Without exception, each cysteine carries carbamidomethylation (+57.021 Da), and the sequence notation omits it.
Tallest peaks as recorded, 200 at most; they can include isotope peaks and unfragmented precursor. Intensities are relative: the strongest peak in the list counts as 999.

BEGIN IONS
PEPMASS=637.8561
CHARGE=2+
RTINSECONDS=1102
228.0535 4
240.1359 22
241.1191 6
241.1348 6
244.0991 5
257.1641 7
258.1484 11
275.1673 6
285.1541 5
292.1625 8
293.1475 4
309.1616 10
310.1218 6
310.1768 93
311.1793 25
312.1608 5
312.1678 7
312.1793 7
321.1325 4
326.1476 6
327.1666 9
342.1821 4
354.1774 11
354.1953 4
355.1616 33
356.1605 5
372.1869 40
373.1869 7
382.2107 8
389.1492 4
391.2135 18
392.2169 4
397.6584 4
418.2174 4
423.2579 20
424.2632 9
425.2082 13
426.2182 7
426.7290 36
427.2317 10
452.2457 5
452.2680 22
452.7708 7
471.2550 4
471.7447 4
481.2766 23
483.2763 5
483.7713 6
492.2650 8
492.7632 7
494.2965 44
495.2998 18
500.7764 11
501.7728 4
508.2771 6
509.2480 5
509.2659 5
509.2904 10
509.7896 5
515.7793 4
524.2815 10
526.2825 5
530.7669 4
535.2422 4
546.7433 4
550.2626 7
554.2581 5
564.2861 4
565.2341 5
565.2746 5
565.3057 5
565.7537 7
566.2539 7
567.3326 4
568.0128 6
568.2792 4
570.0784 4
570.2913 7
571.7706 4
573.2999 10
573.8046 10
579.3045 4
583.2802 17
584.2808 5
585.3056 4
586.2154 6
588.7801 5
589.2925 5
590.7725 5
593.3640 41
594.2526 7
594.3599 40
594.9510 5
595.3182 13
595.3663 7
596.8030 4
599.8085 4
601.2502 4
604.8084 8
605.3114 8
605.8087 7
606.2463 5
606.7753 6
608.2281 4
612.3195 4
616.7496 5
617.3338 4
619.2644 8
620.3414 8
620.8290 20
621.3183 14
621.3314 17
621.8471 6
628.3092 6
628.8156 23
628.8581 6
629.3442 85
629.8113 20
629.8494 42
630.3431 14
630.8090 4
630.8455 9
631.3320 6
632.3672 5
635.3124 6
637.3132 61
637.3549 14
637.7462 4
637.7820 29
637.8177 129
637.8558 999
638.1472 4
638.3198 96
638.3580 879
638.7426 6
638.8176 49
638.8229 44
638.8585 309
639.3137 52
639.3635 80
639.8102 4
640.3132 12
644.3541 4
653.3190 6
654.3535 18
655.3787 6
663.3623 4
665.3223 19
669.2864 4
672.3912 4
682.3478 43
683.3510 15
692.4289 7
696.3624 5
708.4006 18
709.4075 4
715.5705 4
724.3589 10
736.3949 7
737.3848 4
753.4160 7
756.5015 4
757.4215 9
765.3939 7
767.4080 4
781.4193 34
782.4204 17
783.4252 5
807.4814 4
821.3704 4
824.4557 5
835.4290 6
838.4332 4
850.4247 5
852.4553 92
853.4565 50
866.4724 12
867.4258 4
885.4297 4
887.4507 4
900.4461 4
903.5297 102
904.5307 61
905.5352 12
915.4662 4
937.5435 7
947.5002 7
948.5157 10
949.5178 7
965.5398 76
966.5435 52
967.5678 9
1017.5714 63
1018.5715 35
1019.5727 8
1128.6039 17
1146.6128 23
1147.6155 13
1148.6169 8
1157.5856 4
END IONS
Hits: {"KENPNVVALYK": "98%"}
Modifications: none
Chemical formula: C58H95N15O17
Intensity explained: 68%
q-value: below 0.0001
Protein match: TlpA family protein disulfide reductase (EJB19_05715, A0AA94F1A0)
Protein positions: 41-51
Neutral mass: 1273.698 Da
Assignments: 637.8558 precursor^2, 638.3580 precursor^2+i, 903.5297 y8, 310.1768 y2, 852.4553 b8, 629.3442 precursor-17^2, 965.5398 b9, 1017.5714 y9, 904.5307 y8+i, 966.5435 b9+i, 853.4565 b8+i, 494.2965 y4, 682.3478 b6, 629.8494 precursor-17^2+i, 593.3640 y5, 372.1869 b3, 594.3599 int PNVVAL, 426.7290 b8^2, 1018.5715 y9+i, 781.4193 b7, 355.1616 b3-17, 311.1793 y2+i, 1146.6128 y10, 481.2766 int PNVVA, 452.2680 y8^2, 240.1359 b2-18, 423.2579 y3, 665.3223 b6-17, 495.2998 y4+i, 654.3535 a6, 391.2135 b7^2, 782.4204 b7+i, 1128.6039 b10, 583.2802 b5, 683.3510 b6+i, 1147.6155 y10+i, 905.5352 y8+2i, 500.7764 y9-17^2, 354.1774 b3-18, 948.5157 b9-17, 509.2904 y9^2, 427.2317 b8^2+i, 424.2632 y3+i, 382.2107 b7-18^2, 292.1625 y2-18, 1019.5727 y9+2i, 1148.6169 y10+2i, 692.4289 y6, 595.3663 int PNVVAL+i, 937.5435 a9, 566.2539 b5-17, 452.7708 y8^2+i, 949.5178 b9-17+i, 373.1869 b3+i, 312.1793 y2+2i, 326.1476 int NPN, 628.8581 precursor-18^2, 835.4290 b8-17, 241.1191 b2-17, 565.2746 b5-18, 483.2763 b9^2, 783.4252 b7+2i, 824.4557 a8, 584.2808 b5+i, 509.7896 y9^2+i, 418.2174 b8-17^2, 293.1475 y2-17

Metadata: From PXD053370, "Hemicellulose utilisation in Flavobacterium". Species: Flavobacterium sp. F52. Conditions of this sample: strain: DSM2064 (UW101); material: whole cells; medium: minimal A medium with xyloglucan. Proteolytic enzyme: trypsin. Measurements were performed with Orbitrap Fusion as the instrument.